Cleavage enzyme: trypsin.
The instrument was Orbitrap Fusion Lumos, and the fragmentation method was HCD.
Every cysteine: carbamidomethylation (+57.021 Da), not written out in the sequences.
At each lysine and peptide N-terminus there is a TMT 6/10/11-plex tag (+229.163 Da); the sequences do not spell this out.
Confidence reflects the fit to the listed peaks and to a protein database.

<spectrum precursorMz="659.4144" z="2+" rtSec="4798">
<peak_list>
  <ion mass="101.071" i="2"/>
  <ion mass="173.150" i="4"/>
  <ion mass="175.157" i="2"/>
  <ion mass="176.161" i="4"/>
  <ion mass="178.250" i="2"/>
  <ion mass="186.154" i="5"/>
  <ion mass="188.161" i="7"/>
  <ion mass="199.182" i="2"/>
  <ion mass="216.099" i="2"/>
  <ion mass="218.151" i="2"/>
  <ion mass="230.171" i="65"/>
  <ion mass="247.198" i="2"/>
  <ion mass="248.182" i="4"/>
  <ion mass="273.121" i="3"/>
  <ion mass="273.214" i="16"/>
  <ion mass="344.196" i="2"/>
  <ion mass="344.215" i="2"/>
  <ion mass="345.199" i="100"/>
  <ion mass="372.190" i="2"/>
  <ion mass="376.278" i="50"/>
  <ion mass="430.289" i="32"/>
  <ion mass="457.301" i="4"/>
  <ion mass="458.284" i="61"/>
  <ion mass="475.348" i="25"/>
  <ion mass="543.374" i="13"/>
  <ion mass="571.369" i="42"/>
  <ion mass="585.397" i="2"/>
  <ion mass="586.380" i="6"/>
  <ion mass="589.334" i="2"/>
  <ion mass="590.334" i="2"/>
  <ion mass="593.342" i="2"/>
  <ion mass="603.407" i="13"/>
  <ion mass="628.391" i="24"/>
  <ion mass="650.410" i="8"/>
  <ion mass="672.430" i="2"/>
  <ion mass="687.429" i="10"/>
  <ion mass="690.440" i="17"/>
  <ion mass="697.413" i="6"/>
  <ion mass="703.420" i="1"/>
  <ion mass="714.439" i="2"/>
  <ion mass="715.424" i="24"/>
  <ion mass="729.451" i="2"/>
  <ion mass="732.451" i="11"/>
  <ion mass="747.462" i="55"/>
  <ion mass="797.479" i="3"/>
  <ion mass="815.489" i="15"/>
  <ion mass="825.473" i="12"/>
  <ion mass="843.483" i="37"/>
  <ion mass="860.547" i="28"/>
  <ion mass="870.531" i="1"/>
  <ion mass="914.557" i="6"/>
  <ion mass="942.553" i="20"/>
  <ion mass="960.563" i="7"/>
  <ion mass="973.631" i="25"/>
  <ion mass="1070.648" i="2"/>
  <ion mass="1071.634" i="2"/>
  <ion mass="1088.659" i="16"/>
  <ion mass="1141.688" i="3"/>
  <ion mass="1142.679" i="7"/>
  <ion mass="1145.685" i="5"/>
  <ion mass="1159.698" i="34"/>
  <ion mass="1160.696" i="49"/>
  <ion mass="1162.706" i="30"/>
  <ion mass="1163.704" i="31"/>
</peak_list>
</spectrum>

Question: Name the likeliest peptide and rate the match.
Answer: DLLGSQVK
Confidence: almost certain
Alternatives: nothing close

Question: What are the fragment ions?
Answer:
y1: 376.278
y2: 475.348
y3: 603.407
y4: 690.440
y5: 747.462
y6: 860.547
y7: 973.631
b1: 345.199
b2: 458.284
b3: 571.369
b4: 628.391
b5: 715.424
b6: 843.483
b7: 942.553
y3-H2O: 585.397
y3-NH3: 586.380
y4-H2O: 672.430
y5-H2O: 729.451
b5-H2O: 697.413
b6-H2O: 825.473
a2: 430.289
a3: 543.374
a5: 687.429
a6: 815.489
a7: 914.557
parent-H2O 2+: 650.410
int. SQ: 216.099
int. GSQ: 273.121
int. GSQV: 372.190
immonium Q: 101.071
whole tag: 230.171